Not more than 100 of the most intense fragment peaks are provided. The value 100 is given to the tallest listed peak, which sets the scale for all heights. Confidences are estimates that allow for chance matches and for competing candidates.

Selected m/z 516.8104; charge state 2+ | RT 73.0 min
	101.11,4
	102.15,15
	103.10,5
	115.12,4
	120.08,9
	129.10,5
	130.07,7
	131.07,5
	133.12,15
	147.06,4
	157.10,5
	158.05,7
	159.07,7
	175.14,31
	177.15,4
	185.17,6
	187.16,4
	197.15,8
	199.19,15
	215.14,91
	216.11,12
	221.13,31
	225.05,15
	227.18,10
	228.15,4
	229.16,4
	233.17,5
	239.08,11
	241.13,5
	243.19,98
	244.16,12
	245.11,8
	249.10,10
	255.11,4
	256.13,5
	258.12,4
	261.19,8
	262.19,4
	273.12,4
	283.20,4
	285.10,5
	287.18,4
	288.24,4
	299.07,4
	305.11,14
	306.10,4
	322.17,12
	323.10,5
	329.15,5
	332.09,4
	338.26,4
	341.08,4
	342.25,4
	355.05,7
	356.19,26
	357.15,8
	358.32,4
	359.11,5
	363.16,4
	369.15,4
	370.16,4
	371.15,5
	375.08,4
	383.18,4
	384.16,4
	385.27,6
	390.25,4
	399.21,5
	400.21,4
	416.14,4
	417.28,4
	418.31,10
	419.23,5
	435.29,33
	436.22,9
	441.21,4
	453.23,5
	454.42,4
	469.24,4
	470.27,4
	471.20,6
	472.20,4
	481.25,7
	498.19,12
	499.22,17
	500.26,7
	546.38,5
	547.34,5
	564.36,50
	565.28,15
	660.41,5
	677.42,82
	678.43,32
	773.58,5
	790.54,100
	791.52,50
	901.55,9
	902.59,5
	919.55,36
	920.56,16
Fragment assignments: 175.14 [y1] | 322.17 [y2] | 435.29 [y3] | 564.36 [y4] | 677.42 [y5] | 790.54 [y6] | 919.55 [y7] | 243.19 [b2] | 356.19 [b3] | 469.24 [b4] | 157.10 [y1-18] | 305.11 [y2-17] | 418.31 [y3-17] | 546.38 [y4-18] | 547.34 [y4-17] | 660.41 [y5-17] | 901.55 [y7-18] | 225.05 [b2-18] | 338.26 [b3-18] | 215.14 [a2] | 120.08 [immonium F] | 357.15 [b3 isotope] | 436.22 [y3 isotope] | 565.28 [y4 isotope] | 678.43 [y5 isotope] | 791.52 [y6 isotope] | 920.56 [y7 isotope]
First choice: LEILELFR (99%)
Chemical formula: C49H81N11O13 | Error: +4.6 ppm | Cleavages seen: 7 of 7 | From protein: Piwi-like protein 1 (Tb10.70.5520, Q38C22) | Location: 634-641 | Observed mass: 1031.606 Da | Residues whose order the peaks leave open: none

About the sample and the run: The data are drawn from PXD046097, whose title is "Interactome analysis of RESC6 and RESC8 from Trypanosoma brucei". The sample was prepared from Trypanosoma brucei. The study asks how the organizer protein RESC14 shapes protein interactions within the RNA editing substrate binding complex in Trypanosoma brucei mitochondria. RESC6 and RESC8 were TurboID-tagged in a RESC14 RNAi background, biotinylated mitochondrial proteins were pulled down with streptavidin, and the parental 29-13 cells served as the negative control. Experimental condition: strain: procyclic form 29-13; material: mitochondrial extract; extract: streptavidin pulldown of biotinylated proteins; genotype: RESC6-TurboID, RESC14 RNAi. Digestion was done with trypsin. How were the spectra acquired? On Orbitrap Fusion Lumos, using HCD. Fragments were measured at unit resolution, so match them within 0.5 m/z.